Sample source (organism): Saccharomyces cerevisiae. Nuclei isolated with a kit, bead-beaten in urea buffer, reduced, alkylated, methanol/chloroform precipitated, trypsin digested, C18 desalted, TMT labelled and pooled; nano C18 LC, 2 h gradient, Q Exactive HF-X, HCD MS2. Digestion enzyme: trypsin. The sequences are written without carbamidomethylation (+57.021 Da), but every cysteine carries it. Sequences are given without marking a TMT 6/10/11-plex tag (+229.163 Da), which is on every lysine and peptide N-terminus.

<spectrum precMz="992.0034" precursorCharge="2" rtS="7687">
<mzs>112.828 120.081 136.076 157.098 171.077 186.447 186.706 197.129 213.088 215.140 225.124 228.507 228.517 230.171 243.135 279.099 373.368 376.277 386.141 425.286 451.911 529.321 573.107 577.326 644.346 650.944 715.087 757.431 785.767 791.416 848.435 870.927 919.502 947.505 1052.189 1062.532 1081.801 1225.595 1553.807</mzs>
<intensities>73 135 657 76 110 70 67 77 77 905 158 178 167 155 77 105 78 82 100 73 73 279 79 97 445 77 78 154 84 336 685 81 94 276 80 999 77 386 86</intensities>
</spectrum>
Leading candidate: ALDDFGVDYIELTSPV (prob. 99%)
Formula: C88[13C]4H140N17[15N]O30; Calculated monoisotopic mass: 1982.0087 Da; Explained intensity: 73%; Cleavages seen: 8 of 15; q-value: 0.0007; Measured neutral mass: 1981.992 Da; Termini: one end was not made by the enzyme
Peak identities: 215.140: y2 | 529.321: b3 | 644.346: b4 | 791.416: b5 | 848.435: b6 | 947.505: b7 | 1062.532: b8 | 1225.595: b9 | 197.129: y2-H2O | 157.098: int GV | 225.124: int IE-H2O | 243.135: int IE | 279.099: int DY | 120.081: F immonium | 136.076: Y immonium | 230.171: whole tag